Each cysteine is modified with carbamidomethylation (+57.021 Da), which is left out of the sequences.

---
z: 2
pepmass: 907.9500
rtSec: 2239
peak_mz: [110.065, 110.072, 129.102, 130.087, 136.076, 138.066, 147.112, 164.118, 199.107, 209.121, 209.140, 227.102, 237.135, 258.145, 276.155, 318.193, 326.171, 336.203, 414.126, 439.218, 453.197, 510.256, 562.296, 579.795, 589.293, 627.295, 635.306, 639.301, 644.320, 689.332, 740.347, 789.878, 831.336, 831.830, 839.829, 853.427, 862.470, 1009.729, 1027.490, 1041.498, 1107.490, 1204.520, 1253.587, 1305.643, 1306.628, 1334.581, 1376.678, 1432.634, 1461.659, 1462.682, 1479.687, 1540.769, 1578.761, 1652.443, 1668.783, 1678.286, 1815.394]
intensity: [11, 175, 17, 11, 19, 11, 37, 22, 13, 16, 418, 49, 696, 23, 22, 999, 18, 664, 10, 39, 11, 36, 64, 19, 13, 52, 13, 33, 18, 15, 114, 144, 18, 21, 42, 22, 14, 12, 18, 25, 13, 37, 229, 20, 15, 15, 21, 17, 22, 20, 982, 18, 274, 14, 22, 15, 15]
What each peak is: y1 +K at 147.11; y2 +E at 276.16; y3 +Y at 439.22; y4 +A at 510.26; y5 +E at 639.30; y6 +T at 740.35; y7 +L at 853.43; y9 +SS at 1027.49; y11 +PE at 1253.59; y11 2+ at 627.30; y13 +PE at 1479.69; y14 +V at 1578.76; y14 2+ at 789.88; b2 +HV at 237.14; b3 +V at 336.20; b5 +PE at 562.30; b12 at 1305.64; b13 +A at 1376.68; b15 +YE at 1668.78; y1-H2O at 129.10; y1-NH3 at 130.09; y2-H2O at 258.15; y13-H2O at 1461.66; y13-NH3 at 1462.68; b3-H2O at 318.19; b11-H2O 2+ at 579.80; b12-H2O 2+ at 644.32; a2 at 209.14; internal PE-CO at 199.11; internal PE at 227.10; internal VPE at 326.17; internal PEPE at 453.20; imm. H at 110.07; imm. Y at 136.08
Best hit: HVVPEPESSLTEAYEK, 99%
PTMs: none | Monoisotopic mass: 1813.8734 Da | Intensity explained: 93% | Observed mass: 1813.885 Da | Order taken from the database: H1-V2, P4-E5, P6-E7

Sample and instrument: Sample: Homo sapiens. Precursors were fragmented using HCD.